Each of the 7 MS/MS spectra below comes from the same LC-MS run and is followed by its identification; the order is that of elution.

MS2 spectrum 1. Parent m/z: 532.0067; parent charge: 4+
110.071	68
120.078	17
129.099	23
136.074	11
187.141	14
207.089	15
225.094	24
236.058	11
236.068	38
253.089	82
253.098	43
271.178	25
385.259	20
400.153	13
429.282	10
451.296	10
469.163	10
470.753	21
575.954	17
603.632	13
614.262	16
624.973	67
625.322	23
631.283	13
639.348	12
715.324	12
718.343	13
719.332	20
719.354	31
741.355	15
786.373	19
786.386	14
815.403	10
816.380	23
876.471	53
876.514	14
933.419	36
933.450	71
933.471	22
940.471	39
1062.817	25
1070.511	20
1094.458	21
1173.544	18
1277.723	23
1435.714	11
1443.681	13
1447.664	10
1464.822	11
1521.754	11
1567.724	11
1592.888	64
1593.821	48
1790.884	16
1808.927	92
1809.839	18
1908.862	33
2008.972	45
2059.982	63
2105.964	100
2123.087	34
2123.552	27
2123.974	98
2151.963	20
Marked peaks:
- 385.259: y3
- 271.178: y4(2+)
- 940.471: y7
- 575.954: y14(3+)
- 624.973: y15(3+)
- 253.089: b2
- 741.355: b6
- 1070.511: b9
- 639.348: y5-NH3
- 786.386: y6-NH3
- 225.094: a2
- 110.071: imm H
- 120.078: imm F
Sequence: DHFANRDITDHM(+15.99)DRLPR
Confidence in the match: high, 90%
Theoretical neutral mass: 2123.9919 Da
Share of listed intensity explained: 23%
Bond coverage: 7 of 16
Measured neutral mass: 2123.998 Da

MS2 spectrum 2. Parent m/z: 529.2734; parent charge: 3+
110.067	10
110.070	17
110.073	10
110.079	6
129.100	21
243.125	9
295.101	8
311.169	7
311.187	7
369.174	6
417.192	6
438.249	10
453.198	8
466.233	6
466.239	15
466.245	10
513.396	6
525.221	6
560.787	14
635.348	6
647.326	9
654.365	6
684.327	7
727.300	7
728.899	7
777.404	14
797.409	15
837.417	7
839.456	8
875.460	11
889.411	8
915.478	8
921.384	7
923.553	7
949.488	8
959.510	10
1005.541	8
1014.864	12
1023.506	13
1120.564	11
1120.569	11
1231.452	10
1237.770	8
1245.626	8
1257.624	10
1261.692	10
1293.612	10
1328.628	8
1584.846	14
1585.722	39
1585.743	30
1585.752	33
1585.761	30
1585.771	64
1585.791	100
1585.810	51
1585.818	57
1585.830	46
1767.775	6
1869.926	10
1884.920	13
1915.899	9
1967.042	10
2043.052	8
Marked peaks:
- 684.327: y5
- 797.409: y6
- 1023.506: y8
- 1120.569: y9
- 560.787: y9(2+)
- 1257.624: y10
- 728.899: y12(2+)
- 466.239: b4
- 959.510: y8-CH4SO
- 311.169: b3-H2O
- 1585.791: prec
- 110.070: imm H
Sequence: (+42.01)-SKAHPPELKKFM(+15.99)D
Confidence in the match: high, 85%
Competing matches: another sequence or form - very low, 15%
Theoretical neutral mass: 1584.7970 Da
Share of listed intensity explained: 23%
Bond coverage: 6 of 12
Protein match: Small nuclear ribonucleoprotein G (SNRPG, P62308)
Position in protein: 2-14
Measured neutral mass: 1584.798 Da

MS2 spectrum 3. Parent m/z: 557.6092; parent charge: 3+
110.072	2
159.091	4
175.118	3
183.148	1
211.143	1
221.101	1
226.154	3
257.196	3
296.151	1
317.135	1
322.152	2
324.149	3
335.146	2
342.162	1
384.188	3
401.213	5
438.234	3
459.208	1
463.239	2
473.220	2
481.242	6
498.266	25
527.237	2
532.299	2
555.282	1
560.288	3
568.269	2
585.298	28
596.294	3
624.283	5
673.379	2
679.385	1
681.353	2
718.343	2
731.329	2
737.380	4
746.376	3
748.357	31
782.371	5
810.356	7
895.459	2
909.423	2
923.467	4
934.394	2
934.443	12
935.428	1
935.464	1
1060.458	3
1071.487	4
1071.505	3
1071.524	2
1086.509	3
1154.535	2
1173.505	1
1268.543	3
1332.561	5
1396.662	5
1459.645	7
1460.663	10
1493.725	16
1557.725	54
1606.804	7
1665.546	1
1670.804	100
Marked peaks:
- 175.118: y1
- 401.213: y3
- 498.266: y4
- 585.298: y5
- 748.357: y6
- 934.443: y7
- 1071.505: y8
- 1332.561: y10
- 1460.663: y11
- 1557.725: y12
- 211.143: b2
- 737.380: b6
- 923.467: b7
- 1086.509: b8
- 384.188: y3-NH3
- 481.242: y4-NH3
- 568.269: y5-NH3
- 731.329: y6-NH3
- 459.208: y7-NH3(2+)
- 1154.535: y9-CH4SO
- 1493.725: y12-CH4SO
- 673.379: b6-CH4SO
- 183.148: a2
- 895.459: a7
- 1670.804: prec
- 226.154: internal-PK
- 527.237: internal-KNM(+15.99)H
- 110.072: imm H
- 159.091: imm W
Sequence: IPKNM(+15.99)HWYSPPER
Confidence in the match: very high, 99%
Theoretical neutral mass: 1669.8035 Da
Share of listed intensity explained: 78%
Bond coverage: 10 of 12
Protein match: Claudin domain-containing protein 1 (CLDND1, Q9NY35)
Position in protein: 84-96
Measured neutral mass: 1669.806 Da

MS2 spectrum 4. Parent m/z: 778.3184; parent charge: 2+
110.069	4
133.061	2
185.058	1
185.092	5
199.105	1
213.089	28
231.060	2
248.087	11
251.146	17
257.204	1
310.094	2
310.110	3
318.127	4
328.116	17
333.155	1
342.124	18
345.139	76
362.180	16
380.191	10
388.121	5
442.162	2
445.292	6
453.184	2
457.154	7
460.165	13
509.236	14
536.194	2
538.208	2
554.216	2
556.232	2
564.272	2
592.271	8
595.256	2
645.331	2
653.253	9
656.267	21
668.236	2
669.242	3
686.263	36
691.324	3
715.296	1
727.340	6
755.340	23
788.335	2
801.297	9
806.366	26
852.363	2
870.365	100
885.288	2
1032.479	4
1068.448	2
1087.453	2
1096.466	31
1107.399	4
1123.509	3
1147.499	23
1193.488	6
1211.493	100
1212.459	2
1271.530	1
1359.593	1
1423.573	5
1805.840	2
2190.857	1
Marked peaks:
- 133.061: y1
- 248.087: y2
- 345.139: y3
- 460.165: y4
- 686.263: y6
- 801.297: y7
- 251.146: b2
- 380.191: b3
- 509.236: b4
- 656.267: b5
- 755.340: b6
- 870.365: b7
- 1096.466: b9
- 1211.493: b10
- 1423.573: b12
- 231.060: y2-NH3
- 328.116: y3-NH3
- 442.162: y4-H2O
- 669.242: y6-NH3
- 362.180: b3-H2O
- 592.271: b5-CH4SO
- 806.366: b7-CH4SO
- 852.363: b7-H2O
- 1193.488: b10-H2O
- 727.340: a6
- 185.092: internal-DP-CO
- 213.089: internal-DP
- 457.154: internal-DPED
- 110.069: imm H
Sequence: HLEEM(+15.99)VDPEDPDN
Confidence in the match: very high, 99%
Theoretical neutral mass: 1554.6144 Da
Share of listed intensity explained: 83%
Bond coverage: 10 of 12
Protein match: Interferon alpha/beta receptor 2 (IFNAR2, P48551)
Position in protein: 452-464
Measured neutral mass: 1554.622 Da

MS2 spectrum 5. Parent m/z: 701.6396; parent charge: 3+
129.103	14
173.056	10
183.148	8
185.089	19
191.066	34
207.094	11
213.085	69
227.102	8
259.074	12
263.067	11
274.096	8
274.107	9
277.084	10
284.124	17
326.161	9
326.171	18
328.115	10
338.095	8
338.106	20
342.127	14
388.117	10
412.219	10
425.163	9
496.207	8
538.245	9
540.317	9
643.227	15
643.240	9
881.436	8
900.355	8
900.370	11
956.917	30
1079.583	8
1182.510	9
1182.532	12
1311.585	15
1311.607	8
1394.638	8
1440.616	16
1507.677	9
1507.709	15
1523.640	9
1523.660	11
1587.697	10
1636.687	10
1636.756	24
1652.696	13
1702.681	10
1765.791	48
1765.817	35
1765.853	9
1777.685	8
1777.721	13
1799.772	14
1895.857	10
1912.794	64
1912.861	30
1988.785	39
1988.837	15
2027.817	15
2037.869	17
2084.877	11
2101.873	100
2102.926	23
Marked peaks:
- 191.066: y2
- 338.106: y3
- 1777.721: y15
- 326.171: b3
- 538.245: b5
- 1507.709: b13
- 1636.756: b14
- 1765.791: b15
- 956.917: b16(2+)
- 173.056: y2-H2O
- 183.148: a2
- 284.124: internal-PDA
- 328.115: internal-DPD
- 342.127: internal-PED
- 412.219: internal-PDAK
- 496.207: internal-PDPDA
- 540.317: internal-PDAKK
- 643.240: internal-PEDWD
Sequence: IPDPDAKKPEDWDEEM(+15.99)DG
Confidence in the match: high, 90%
Theoretical neutral mass: 2101.8786 Da
Share of listed intensity explained: 28%
Bond coverage: 6 of 17
Protein match: Calreticulin (CALR, P27797)
Position in protein: 242-259
Measured neutral mass: 2101.897 Da

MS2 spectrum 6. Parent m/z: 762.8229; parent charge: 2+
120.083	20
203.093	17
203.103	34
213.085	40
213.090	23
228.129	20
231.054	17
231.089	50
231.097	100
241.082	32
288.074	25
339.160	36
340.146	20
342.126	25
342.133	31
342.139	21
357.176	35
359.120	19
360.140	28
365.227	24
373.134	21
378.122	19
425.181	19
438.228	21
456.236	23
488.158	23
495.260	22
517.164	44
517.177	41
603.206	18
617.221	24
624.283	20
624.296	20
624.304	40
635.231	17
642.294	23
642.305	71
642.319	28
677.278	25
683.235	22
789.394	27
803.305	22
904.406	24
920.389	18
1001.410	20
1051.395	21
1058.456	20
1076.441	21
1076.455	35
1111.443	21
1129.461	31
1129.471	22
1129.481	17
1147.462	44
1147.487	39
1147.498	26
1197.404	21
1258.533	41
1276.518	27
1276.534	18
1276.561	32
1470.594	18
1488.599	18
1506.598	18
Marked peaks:
- 357.176: b3
- 642.305: b6
- 904.406: b8
- 1076.455: b10
- 1147.487: b11
- 1276.534: b12
- 231.097: y2-H2O
- 360.140: y3-H2O
- 1051.395: y10-H2O
- 340.146: b3-NH3
- 438.228: b4-H2O
- 495.260: b5-H2O
- 624.296: b6-H2O
- 1001.410: b9-H2O
- 1058.456: b10-H2O
- 1129.481: b11-H2O
- 1258.533: b12-H2O
- 359.120: internal-DDGA
- 373.134: internal-DGAE
- 120.083: imm F
Sequence: QVEVGEFDDGAEET
Confidence in the match: high, 90%
Theoretical neutral mass: 1523.6264 Da
Share of listed intensity explained: 35%
Bond coverage: 6 of 13
Protein match: SPARC (SPARC, P09486)
Position in protein: 49-62
Measured neutral mass: 1523.631 Da

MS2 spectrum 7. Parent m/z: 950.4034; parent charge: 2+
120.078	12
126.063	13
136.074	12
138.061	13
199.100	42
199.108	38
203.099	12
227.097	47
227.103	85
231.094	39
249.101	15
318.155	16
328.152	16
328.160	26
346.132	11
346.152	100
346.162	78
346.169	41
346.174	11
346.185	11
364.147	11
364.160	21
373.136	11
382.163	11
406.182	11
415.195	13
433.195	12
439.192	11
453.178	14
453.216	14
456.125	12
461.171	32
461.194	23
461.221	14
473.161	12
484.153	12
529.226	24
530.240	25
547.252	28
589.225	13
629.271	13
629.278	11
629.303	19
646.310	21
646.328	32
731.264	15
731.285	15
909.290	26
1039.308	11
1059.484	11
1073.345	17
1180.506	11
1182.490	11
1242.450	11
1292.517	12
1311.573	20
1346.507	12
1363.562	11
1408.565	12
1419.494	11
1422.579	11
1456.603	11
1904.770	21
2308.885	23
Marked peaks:
- 346.162: y3
- 547.252: b5
- 646.328: b6
- 1182.490: b11
- 1311.573: b12
- 231.094: y2-H2O
- 328.152: y3-H2O
- 629.303: b6-NH3
- 1408.565: b13-NH3
- 373.136: internal-ENE
- 473.161: internal-NDEN
- 120.078: imm F
- 136.074: imm Y
Sequence: NPTSFVYGSNDENEPET
Confidence in the match: high, 90%
Theoretical neutral mass: 1898.7806 Da
Share of listed intensity explained: 23%
Bond coverage: 5 of 16
Protein match: Integrin alpha-4 (ITGA4, P13612)
Position in protein: 783-799
Measured neutral mass: 1898.792 Da

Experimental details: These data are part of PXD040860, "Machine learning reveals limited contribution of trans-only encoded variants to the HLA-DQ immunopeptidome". The sample was sourced from Homo sapiens. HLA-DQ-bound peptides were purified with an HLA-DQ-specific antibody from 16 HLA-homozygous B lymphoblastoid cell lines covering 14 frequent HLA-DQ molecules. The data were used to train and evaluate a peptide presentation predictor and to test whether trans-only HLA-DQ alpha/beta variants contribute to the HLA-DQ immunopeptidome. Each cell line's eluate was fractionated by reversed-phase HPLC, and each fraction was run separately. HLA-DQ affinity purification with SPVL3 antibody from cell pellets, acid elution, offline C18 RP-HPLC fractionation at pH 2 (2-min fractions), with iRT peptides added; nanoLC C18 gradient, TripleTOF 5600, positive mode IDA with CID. The sample: run type: fraction series; strain: IHW09084; material: HLA-homozygous B lymphoblastoid cells; medium: RPMI with 15% fetal bovine serum and sodium pyruvate; extract: HLA-DQ-bound peptides (SPVL3 antibody affinity eluate); fraction: RP-HPLC fraction 19. Take into account that no protease digestion was applied to these peptides. MS instrument: TripleTOF 5600.